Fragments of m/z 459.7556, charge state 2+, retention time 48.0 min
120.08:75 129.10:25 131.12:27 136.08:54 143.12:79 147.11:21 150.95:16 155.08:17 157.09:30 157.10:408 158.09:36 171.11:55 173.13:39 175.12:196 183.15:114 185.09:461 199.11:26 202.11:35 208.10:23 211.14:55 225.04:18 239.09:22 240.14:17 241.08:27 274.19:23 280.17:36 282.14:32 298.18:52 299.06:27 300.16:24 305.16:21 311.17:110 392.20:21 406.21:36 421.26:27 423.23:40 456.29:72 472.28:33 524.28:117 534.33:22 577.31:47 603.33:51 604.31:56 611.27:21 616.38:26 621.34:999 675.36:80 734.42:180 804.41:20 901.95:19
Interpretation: SPLPTTFR
Confidence in the match: very strong
Elemental formula: C42H67N11O12 | Error: -0.5 ppm | Share of listed intensity explained: 78% | Bond coverage: 5 of 7 | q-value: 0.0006 | Protein match: SAM-dependent MTase RsmB/NOP-type domain-containing protein (PTSG_02162, F2U1D9) | Residues: 111-118
Assignments: imm. F = 120.08; a(2) = 157.10; y(1)-17 = 158.09; internal-PT-28 = 171.11; y(1) = 175.12; internal-PL-28 = 183.15; b(2) = 185.09; internal-PT = 199.11; internal-PL = 211.14; b(3)-18 = 280.17; internal-PTT-18 = 282.14; b(3) = 298.18; internal-PTT = 300.16; y(2)-17 = 305.16; y(5)^2 = 311.17; y(3)-17 = 406.21; y(3) = 423.23; y(4) = 524.28; y(5)-18 = 603.33; y(5)-17 = 604.31; y(5) = 621.34; y(6) = 734.42

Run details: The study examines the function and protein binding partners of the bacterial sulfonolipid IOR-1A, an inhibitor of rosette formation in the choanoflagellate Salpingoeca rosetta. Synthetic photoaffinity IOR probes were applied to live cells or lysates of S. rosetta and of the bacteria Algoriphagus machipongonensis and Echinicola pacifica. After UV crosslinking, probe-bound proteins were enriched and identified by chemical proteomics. The enzyme used for digestion was trypsin.